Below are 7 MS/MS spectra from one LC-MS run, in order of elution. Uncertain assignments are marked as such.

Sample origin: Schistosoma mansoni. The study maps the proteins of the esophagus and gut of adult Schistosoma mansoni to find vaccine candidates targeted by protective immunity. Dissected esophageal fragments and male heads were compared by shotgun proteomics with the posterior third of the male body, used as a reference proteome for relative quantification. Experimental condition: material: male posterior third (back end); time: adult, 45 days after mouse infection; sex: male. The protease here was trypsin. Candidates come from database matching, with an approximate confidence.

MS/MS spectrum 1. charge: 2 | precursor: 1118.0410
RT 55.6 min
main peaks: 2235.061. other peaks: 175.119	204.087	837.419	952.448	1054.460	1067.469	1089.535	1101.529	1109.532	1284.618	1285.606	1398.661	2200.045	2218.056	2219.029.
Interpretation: RLTGSHETSSINDFSSGVANR
Confidence: tentative, 60%
Competing matches: nothing close
Peak assignments: y1 +R (175.119), y8 (837.419), y9 +D (952.448), b13 (1398.661), precursor-NH3 2+ (1109.532), precursor (2235.061)

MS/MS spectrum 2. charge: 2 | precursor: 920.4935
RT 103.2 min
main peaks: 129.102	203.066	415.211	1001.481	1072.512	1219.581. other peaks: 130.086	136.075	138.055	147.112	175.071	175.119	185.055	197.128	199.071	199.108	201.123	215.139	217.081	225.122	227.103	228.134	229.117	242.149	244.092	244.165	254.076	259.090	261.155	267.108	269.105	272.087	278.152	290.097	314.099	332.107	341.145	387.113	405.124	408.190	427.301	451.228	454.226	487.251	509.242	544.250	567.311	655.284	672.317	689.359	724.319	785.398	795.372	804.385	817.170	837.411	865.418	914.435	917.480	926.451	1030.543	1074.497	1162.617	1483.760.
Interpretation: DLKPENLLLDSNQNVK
Confidence: good, 90%
Competing matches: nothing close
Peak assignments: y1 +K (147.112), y6 (689.359), y7 +D (804.385), y8 +L (917.480), y9 +L (1030.543), y13 (1483.760), b2 +DL (229.117), y1-H2O (129.102), y1-NH3 (130.086), b10-H2O 2+ (567.311), a2 (201.123)
Probable second peptide in the scan: DSSDSEFASEIQEHMK (2+), giving b2 (203.066), y2 (278.152), b3 (290.097), b4 (405.124), y3 (415.211), y4 (544.250), y6 (785.398), y7 (914.435), y9 (1072.512), y10 (1219.581)

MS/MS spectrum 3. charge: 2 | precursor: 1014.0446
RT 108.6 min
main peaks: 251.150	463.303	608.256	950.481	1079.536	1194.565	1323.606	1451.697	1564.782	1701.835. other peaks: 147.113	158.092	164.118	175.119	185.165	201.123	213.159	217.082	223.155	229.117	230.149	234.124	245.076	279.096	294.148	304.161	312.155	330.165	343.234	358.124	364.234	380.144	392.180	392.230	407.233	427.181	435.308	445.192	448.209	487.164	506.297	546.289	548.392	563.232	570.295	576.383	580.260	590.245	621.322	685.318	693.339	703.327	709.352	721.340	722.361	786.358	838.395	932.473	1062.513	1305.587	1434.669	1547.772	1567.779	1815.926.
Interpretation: VILHLKEDQLEYLEER
Confidence: firm, 99%
Competing matches: nothing close
Peak assignments: y1 +R (175.119), y2 +E (304.161), y4 +LE (546.289), y5 +Y (709.352), y6 +E (838.395), y8 +QL (1079.536), y9 +D (1194.565), y10 +E (1323.606), y11 +K (1451.697), y12 +L (1564.782), y13 +H (1701.835), b2 +VI (213.159), b4 +LH (463.303), b5 +L (576.383), y1-NH3 (158.092), y8-NH3 (1062.513), y10-H2O (1305.587), y11-NH3 (1434.669), a2 (185.165), a4 (435.308), a5 (548.392), internal ED-CO (217.082), internal LH-CO (223.155), internal ED (245.076), internal LH (251.150), internal ILH (364.234)

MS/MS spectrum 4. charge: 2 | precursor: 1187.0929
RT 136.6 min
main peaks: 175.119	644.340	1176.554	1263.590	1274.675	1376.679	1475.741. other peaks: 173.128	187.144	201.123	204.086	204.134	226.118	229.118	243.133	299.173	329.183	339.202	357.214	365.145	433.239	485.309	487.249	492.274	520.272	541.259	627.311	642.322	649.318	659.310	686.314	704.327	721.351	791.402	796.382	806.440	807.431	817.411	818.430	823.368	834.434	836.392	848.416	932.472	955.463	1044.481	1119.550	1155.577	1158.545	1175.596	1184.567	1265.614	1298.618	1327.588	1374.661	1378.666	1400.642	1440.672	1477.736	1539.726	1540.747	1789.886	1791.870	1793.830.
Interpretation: KDLYSNIVLSGGSTM(+15.99)FPGISDR
Confidence: good, 90%
Competing matches: nothing close
Peak assignments: y1 +R (175.119), y6 (644.340), y7 +F (791.402), y13 (1327.588), y14 +L (1440.672), y15 +V (1539.726), b3 +KDL (357.214), b4 +Y (520.272), b6 +SN (721.351), b7 +I (834.434), y6-NH3 (627.311), y12-CH4SO (1176.554), y13-CH4SO (1263.590), y14-CH4SO (1376.679), y15-CH4SO (1475.741), b2-H2O (226.118), b3-H2O (339.202), b6-NH3 (704.327), b7-NH3 (817.411), a7 (806.440), internal YSN (365.145)

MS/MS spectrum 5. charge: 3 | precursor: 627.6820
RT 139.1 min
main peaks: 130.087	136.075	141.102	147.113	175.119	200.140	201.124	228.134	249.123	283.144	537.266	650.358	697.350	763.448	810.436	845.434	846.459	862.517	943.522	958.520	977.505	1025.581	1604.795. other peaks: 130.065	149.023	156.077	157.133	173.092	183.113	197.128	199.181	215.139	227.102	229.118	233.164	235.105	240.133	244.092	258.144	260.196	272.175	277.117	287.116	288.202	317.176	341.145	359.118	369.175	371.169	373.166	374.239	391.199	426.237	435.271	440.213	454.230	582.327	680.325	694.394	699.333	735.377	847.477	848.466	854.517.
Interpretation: DLKPENILLDENLNIK
Confidence: firm, 99%
Competing matches: nothing close
Peak assignments: y1 +K (147.113), y2 +I (260.196), y3 +N (374.239), y7 (845.434), y8 +L (958.520), b2 +DL (229.118), b6 (697.350), b7 +I (810.436), y1-NH3 (130.087), b6-NH3 (680.325), a2 (201.124), internal PEN (341.145), internal DEN (359.118), internal PENI (454.230)

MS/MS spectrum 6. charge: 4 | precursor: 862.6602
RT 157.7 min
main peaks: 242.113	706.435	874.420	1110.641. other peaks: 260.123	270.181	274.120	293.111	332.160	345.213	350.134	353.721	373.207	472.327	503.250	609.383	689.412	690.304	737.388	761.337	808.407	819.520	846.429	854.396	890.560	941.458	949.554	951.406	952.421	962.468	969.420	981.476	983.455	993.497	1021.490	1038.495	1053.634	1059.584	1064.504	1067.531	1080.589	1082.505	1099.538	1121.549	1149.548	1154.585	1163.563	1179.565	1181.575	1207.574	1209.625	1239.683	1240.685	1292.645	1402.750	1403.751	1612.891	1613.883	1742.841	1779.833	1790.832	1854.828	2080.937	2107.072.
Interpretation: FRC(+57.02)PEALFQPSFLGM(+15.99)ESAGVHETTFNSIMK
Confidence: good, 90%
Competing matches: nothing close
Peak assignments: y10 (1207.574), y17 (1854.828), b5 (690.304), b6 +A (761.337), b7 +L (874.420), b8 +F (1021.490), b9 +Q (1149.548), y17-CH4SO (1790.832), b15-H2O (1779.833), a7 (846.429), a8 (993.497), a9 (1121.549)

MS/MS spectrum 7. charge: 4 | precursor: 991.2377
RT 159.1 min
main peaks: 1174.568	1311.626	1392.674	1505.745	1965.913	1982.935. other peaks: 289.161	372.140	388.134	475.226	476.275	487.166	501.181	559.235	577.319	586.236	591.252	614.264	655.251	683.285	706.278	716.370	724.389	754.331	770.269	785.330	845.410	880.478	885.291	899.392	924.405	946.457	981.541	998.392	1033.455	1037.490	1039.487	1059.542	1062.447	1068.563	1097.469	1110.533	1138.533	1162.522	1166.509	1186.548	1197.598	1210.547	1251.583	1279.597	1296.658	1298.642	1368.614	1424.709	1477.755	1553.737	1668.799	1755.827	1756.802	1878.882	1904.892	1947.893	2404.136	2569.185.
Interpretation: LISVHC(+57.02)ERDPANIPWDKDGAEYVVESTGVFTTIDK
Confidence: good, 90%
Competing matches: nothing close
Peak assignments: y4 (476.275), y5 +T (577.319), y5 2+ (289.161), y6 +F (724.389), y8 +GV (880.478), y9 +T (981.541), y10 +S (1068.563), y11 +E (1197.598), y12 +V (1296.658), b9 (1110.533), b12 +PAN (1392.674), b13 +I (1505.745), b21 (2404.136), y28-NH3 2+ (1553.737), a13 (1477.755)